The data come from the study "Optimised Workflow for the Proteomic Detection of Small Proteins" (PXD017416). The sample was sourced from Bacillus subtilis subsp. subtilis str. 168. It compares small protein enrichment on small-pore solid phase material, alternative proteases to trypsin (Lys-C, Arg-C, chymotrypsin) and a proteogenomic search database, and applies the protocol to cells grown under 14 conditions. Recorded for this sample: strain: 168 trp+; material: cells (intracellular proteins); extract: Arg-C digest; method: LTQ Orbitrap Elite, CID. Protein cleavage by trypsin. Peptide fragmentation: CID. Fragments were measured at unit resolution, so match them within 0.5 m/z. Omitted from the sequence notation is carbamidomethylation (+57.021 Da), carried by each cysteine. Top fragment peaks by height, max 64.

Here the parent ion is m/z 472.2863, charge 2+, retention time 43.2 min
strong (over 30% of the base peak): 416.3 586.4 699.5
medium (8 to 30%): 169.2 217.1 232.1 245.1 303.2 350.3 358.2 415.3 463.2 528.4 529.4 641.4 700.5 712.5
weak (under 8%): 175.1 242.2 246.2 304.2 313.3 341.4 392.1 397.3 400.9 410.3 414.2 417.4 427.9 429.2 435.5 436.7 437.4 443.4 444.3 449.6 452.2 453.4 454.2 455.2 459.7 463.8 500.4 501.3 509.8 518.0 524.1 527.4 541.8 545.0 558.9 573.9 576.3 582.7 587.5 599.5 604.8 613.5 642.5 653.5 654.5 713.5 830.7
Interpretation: LMLGILAGR (confidence 0.99)
Mods: none
Elemental formula: C42H78N12O10S
Precursor error: -11.0 ppm
Matched intensity: 80%
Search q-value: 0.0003
Protein: 3-phosphoshikimate 1-carboxyvinyltransferase (aroA, P20691)
Organism: Bacillus subtilis
Observed mass: 942.558 Da
Order not shown by the fragments: L1-M2, G8-R9
Annotation: 217.1 = a2, 232.1 = y2, 245.1 = b2, 303.2 = y3, 350.3 = y7^2, 358.2 = b3, 415.3 = b4, 416.3 = y4, 417.4 = y4+i, 463.2 = precursor-18^2, 500.4 = a5, 528.4 = b5, 529.4 = y5, 586.4 = y6, 587.5 = y6+i, 613.5 = a6, 641.4 = b6, 642.5 = b6+i, 699.5 = y7, 700.5 = y7+i, 712.5 = b7, 713.5 = b7+i